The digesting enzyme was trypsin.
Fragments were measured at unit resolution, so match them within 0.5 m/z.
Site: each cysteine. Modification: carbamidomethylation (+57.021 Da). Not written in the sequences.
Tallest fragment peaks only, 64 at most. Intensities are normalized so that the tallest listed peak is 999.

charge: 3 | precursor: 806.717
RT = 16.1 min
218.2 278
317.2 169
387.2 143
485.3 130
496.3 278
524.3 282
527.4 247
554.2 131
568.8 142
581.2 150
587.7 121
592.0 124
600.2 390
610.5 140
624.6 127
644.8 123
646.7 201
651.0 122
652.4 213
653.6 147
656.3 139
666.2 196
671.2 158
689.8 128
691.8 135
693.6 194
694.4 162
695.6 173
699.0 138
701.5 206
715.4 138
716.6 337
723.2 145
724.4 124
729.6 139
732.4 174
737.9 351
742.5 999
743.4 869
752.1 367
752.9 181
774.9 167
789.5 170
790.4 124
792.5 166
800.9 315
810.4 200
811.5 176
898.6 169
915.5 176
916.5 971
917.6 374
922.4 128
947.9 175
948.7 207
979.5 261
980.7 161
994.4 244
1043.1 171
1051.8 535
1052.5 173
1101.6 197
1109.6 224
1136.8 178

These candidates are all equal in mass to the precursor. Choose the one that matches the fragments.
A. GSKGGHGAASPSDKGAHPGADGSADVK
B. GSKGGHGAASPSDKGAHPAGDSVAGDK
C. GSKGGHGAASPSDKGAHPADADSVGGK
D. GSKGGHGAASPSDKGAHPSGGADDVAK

GSKGGHGAASPSDKGAHPSGGADDVAK, listed as D. Totals of matched b and y ions: 15 for A, 15 for B, 14 for C and 17 for D.

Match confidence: 0.99
Peak assignments:
ion	m/z
y2	218.2
y3	317.2
b5	387.2
b6	524.3
y11^2	527.4
b7	581.2
b14-H2O^2	610.5
b8	652.4
b9	723.2
y8	732.4
b17^2	752.1
b10	810.4
y10	916.5
y10 M+1	917.6
y21^2	947.9
b12	994.4
b24^2	1051.8
b13	1109.6
b26^2	1136.8